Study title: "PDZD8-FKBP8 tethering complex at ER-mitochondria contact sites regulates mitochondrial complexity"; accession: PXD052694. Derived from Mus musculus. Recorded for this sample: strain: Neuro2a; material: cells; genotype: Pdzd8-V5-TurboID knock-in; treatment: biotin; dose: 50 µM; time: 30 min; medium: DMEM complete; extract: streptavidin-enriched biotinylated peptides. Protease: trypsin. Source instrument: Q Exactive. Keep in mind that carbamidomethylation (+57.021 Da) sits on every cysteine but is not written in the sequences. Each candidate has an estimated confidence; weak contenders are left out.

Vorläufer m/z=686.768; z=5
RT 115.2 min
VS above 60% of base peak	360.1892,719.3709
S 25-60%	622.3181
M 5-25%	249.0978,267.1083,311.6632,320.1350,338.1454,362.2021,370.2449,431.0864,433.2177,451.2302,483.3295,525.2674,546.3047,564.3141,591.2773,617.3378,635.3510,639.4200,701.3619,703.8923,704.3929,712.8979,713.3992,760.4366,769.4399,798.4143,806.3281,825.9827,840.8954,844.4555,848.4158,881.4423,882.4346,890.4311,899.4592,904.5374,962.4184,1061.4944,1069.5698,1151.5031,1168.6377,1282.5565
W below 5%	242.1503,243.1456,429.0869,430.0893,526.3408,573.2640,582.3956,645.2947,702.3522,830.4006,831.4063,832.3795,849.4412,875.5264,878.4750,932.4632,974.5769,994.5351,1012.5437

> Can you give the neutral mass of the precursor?
3428.804 Da, found by subtracting 1.00728 from the m/z and multiplying the difference by 5.

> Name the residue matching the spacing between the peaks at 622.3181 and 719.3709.
Gap: 97.0528 | Match: proline (P) | Residue mass: 97.0528

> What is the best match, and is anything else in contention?
EHALLAYTLGVKQLIVGVNKMDSTEPPYSQK, confident, 99%

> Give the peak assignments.
mz,ion
242.1503,int QL
243.1456,int NK
249.0978,b2-H2O
267.1083,b2
311.6632,y5++
320.1350,b3-H2O
338.1454,b3
360.1892,y6++
362.2021,y3
370.2449,int KQL
433.2177,b4-H2O
451.2302,b4
483.3295,int KQLI
525.2674,y4
546.3047,b5-H2O
564.3141,b5
573.2640,int PPYSQ
617.3378,b6-H2O
622.3181,y5
635.3510,b6
701.3619,y6-H2O
702.3522,y6-NH3
703.8923,b13-H2O++
704.3929,b13-H2O++ M+1
712.8979,b13++
713.3992,b13++ M+1
719.3709,y6
760.4366,b21+++
769.4399,b14++
798.4143,b7
825.9827,b15++
830.4006,y7-H2O
831.4063,y7-H2O M+1
832.3795,y15-NH3++
840.8954,y15++
844.4555,y23+++
848.4158,y7
890.4311,y16++
899.4592,b8
994.5351,b9-H2O
1012.5437,b9
1069.5698,b10
1168.6377,b11
1282.5565,y11

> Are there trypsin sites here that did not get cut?
2 (after K12 and K20).

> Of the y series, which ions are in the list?
y3, y4, y5, y6, y7, y11, y15, y16 and y23.

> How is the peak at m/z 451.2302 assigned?
m/z 451.2302 corresponds to b4, i.e. the first 4 residues (EHAL), charge 1+.

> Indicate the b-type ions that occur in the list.
b2, b3, b4, b5, b6, b7, b8, b9, b10, b11, b13, b14, b15 and b21.